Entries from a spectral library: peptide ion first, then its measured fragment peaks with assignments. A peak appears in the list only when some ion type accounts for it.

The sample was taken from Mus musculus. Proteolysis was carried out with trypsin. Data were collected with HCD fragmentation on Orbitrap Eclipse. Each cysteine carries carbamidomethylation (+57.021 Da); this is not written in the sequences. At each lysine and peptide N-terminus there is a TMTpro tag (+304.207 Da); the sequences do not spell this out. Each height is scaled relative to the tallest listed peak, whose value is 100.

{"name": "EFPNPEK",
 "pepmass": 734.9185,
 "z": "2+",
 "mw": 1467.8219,
 "mz_values": [212.10, 305.21, 406.26, 434.26, 451.32, 553.33, 580.36, 581.32, 677.41, 678.38, 764.43, 791.46, 792.42, 888.51, 1018.52, 1035.58],
 "intensity_values": [10, 28, 19, 100, 49, 27, 11, 58, 96, 4, 9, 12, 36, 54, 4, 17],
 "assignment": ["PN internal", "tag ion", "a1", "b1", "y1", "a2", "y2", "b2", "y3", "b3", "a4", "y4", "b4", "y5", "b6", "y6"]}
Probability correct: 0.99

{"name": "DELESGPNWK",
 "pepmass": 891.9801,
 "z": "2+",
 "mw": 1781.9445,
 "mz_values": [305.21, 420.24, 451.32, 521.29, 549.28, 637.40, 662.37, 791.41, 848.49, 878.44, 905.52, 935.46, 992.55, 1121.59, 1146.56],
 "intensity_values": [76, 95, 100, 40, 81, 48, 75, 73, 58, 38, 37, 57, 24, 25, 42],
 "assignment": ["tag ion", "b1", "y1", "a2", "b2", "y2", "b3", "b4", "y4", "b5", "y5", "b6", "y6", "y7", "b8"]}
Probability correct: 0.99

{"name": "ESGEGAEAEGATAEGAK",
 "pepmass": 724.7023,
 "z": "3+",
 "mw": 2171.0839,
 "mz_values": [145.10, 155.08, 173.09, 187.07, 201.09, 258.11, 305.21, 434.26, 451.32, 521.29, 522.36, 560.30, 578.31, 579.38, 679.36, 707.35, 708.42, 746.36, 764.37, 779.46, 807.42, 835.41, 936.46, 964.45, 1035.49, 1164.53],
 "intensity_values": [12, 17, 27, 24, 42, 31, 24, 38, 80, 15, 21, 11, 28, 72, 10, 55, 28, 11, 100, 17, 18, 82, 10, 68, 22, 11],
 "assignment": ["AT-CO internal", "AT-H2O internal", "AT internal", "GE internal", "AE internal", "EGA internal", "tag ion", "b1", "y1", "b2", "y2", "b3-H2O", "b3", "y3", "a4", "b4", "y4", "b5-H2O", "b5", "y5", "a6", "b6", "a7", "b7", "b8", "b9"]}
Probability correct: 0.99

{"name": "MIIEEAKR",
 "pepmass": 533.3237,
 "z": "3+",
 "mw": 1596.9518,
 "mz_values": [175.12, 305.21, 339.73, 404.25, 436.25, 549.34, 662.42, 791.47, 920.51, 1049.62, 1162.71],
 "intensity_values": [100, 66, 37, 41, 68, 77, 46, 37, 30, 23, 24],
 "assignment": ["y1", "tag ion", "y3 2+", "y4 2+", "b1", "b2", "b3", "b4", "b5", "y6", "y7"]}
Probability correct: 0.99